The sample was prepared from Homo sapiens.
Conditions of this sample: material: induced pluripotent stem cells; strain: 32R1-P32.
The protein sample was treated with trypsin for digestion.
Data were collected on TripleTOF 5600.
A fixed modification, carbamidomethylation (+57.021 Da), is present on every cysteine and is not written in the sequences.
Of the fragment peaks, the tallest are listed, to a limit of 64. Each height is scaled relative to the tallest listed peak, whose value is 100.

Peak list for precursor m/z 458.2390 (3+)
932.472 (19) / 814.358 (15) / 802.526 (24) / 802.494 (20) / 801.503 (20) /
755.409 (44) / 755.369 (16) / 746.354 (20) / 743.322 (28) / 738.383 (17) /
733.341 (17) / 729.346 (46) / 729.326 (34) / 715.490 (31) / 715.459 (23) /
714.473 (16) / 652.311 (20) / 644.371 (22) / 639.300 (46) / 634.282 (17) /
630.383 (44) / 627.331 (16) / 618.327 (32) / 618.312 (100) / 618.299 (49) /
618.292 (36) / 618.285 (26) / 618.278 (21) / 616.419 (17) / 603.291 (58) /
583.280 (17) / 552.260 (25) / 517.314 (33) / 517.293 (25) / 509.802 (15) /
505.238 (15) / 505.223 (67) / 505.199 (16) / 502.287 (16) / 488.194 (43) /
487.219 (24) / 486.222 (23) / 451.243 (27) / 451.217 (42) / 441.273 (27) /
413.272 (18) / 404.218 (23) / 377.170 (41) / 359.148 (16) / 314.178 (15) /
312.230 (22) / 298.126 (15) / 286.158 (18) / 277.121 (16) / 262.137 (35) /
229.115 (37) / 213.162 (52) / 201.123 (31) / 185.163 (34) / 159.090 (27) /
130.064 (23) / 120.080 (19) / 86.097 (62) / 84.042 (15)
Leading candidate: LVVEWQLQDDK, probability 99%
Modifications: none | Cleavages seen: 8 of 10 | From protein: NPC intracellular cholesterol transporter 2 (NPC2, P61916) | Protein positions: 124-134 | Measured neutral mass: 1371.695 Da | Residues the ladder does not order: L1-V2, D10-K11
Annotated peaks:
| m/z | ion |
|---|---|
| 262.137 | y2 +DK |
| 377.170 | y3 +D |
| 505.223 | y4 +Q |
| 618.312 | y5 +L |
| 746.354 | y6 +Q |
| 213.162 | b2 +LV |
| 312.230 | b3 +V |
| 441.273 | b4 +E |
| 755.409 | b6 +WQ |
| 487.219 | y4-H2O |
| 488.194 | y4-NH3 |
| 729.346 | y6-NH3 |
| 738.383 | b6-NH3 |
| 185.163 | a2 |
| 86.097 | imm. L/I |
| 159.090 | imm. W |